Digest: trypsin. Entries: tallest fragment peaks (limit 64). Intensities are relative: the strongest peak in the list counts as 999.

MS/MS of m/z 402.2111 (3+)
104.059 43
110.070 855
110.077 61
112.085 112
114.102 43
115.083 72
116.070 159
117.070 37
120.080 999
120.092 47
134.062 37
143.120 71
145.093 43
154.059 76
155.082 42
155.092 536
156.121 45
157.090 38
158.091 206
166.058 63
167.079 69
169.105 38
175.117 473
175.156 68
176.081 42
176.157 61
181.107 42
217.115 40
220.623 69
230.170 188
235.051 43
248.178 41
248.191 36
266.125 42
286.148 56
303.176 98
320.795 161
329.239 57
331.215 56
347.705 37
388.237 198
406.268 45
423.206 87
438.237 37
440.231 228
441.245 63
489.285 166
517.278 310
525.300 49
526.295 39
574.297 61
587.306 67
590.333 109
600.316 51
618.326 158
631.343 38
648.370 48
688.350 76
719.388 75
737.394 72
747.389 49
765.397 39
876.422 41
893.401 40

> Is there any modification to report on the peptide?
Yes, it bears a TMT 6/10/11-plex tag on the N-terminus.

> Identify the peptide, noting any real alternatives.
[TMT6plex]-TGETFHQR - 99%

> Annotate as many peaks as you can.
* 110.070 = immonium H
* 112.085 = immonium R-17
* 120.080 = immonium F
* 158.091 = y1-17
* 175.117 = y1
* 220.623 = y3^2
* 230.170 = intact tag
* 266.125 = internal HQ
* 286.148 = y2-17
* 303.176 = y2
* 331.215 = b1
* 388.237 = b2
* 423.206 = y3-17
* 440.231 = y3
* 489.285 = a3
* 517.278 = b3
* 587.306 = y4
* 590.333 = a4
* 600.316 = b4-18
* 618.326 = b4
* 688.350 = y5
* 747.389 = b5-18
* 765.397 = b5